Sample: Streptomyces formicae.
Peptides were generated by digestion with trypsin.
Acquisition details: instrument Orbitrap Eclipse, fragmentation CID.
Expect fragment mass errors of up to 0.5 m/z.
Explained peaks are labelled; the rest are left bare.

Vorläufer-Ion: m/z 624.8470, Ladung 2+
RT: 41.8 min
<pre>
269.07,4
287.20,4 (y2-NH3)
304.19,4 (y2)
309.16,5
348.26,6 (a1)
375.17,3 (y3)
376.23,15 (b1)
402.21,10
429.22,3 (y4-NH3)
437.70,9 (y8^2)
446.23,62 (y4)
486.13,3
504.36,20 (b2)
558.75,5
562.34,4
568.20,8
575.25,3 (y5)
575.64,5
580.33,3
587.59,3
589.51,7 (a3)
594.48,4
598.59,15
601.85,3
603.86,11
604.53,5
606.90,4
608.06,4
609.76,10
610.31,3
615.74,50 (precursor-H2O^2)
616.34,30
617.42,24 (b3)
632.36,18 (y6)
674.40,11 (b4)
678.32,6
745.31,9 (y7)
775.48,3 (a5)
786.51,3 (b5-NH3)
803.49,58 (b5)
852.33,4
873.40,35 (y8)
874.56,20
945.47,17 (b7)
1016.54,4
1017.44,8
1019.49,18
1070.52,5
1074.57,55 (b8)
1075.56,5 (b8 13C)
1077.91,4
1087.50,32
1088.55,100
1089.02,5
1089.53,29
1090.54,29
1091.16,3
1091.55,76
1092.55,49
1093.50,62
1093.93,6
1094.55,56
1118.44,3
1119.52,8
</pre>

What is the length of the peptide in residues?
Residue count: 9.

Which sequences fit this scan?
[TMTpro]-AQLGEAAER
How sure: 0.99
Close rivals: nothing close

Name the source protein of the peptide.
Transcriptional regulator, TetR family (KY5_0450, A0A291Q1T6), residues 12 to 20.